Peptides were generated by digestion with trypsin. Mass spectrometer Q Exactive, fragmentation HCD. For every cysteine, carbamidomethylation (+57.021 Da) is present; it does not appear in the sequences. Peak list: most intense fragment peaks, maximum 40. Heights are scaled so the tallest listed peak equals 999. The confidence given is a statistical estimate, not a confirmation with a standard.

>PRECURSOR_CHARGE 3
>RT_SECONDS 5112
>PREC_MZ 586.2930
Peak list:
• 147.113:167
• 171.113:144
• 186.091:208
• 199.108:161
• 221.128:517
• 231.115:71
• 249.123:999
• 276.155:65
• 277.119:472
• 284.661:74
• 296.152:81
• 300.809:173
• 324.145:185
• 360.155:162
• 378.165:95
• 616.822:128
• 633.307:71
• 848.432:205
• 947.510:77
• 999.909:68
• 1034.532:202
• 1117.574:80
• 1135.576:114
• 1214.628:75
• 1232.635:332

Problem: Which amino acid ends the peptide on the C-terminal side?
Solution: Lysine [K].

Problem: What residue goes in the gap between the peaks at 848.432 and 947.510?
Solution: Observed difference: 99.078. Matching residue: valine (V). Residue mass: 99.068.

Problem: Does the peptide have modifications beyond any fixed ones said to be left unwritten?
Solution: No, nothing to report.

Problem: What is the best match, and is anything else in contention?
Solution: FETFPTSVSKDELEK
Match confidence: 99%

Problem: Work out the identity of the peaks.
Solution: [(249.123, "a2"), (277.119, "b2"), (1232.635, "y11"), (848.432, "y7"), (1034.532, "y9"), (147.113, "y1"), (360.155, "b3-H2O"), (199.108, "internal-PT"), (171.113, "internal-PT-CO"), (616.822, "y11^2+"), (1135.576, "y10"), (378.165, "b3"), (1117.574, "y10-H2O"), (947.510, "y8"), (1214.628, "y11-H2O"), (633.307, "y5"), (276.155, "y2")]

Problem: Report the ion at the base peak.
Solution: Peak m/z 249.123 -> a2: the first 2 residues (FE), charge 1+, minus CO.

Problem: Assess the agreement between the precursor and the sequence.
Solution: From the calculated m/z, 586.2928, an error of +0.3 ppm follows.

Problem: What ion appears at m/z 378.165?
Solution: The annotation at m/z 378.165 is b3, which stands for the first 3 residues (FET), charge 1+.